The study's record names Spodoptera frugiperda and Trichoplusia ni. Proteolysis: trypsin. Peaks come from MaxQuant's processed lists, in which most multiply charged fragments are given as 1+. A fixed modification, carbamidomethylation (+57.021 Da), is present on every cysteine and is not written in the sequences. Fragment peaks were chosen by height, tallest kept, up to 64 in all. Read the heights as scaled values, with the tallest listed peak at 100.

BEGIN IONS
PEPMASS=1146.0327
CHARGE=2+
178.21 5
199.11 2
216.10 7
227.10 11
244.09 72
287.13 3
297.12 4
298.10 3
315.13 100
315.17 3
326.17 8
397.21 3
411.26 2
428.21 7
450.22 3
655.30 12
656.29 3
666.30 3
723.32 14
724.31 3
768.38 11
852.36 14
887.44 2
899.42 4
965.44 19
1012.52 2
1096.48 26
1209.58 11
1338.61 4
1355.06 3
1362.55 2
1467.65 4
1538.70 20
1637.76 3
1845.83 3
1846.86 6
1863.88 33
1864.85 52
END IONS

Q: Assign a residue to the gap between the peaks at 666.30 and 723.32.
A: The step is 57.02; glycine (G) has residue mass 57.02 and matches it.

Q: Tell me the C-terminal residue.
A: K (lysine).

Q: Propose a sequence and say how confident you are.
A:
- NEAIPEVAEEIMLEGSEDTSK 99%

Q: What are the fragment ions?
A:
m/z 450.22: y4
m/z 666.30: y6 +SE
m/z 723.32: y7 +G
m/z 852.36: y8 +E
m/z 965.44: y9 +L
m/z 1096.48: y10 +M
m/z 1209.58: y11 +I
m/z 1338.61: y12 +E
m/z 1467.65: y13 +E
m/z 1538.70: y14 +A
m/z 1637.76: y15 +V
m/z 1863.88: y17 +PE
m/z 244.09: b2 +NE
m/z 315.13: b3 +A
m/z 428.21: b4 +I
m/z 1845.83: y17-H2O
m/z 1846.86: y17-NH3
m/z 297.12: b3-H2O
m/z 298.10: b3-NH3
m/z 216.10: a2
m/z 287.13: a3
m/z 199.11: PE-CO internal
m/z 227.10: PE internal
m/z 326.17: PEV internal
m/z 397.21: PEVA internal
m/z 655.30: PEVAEE internal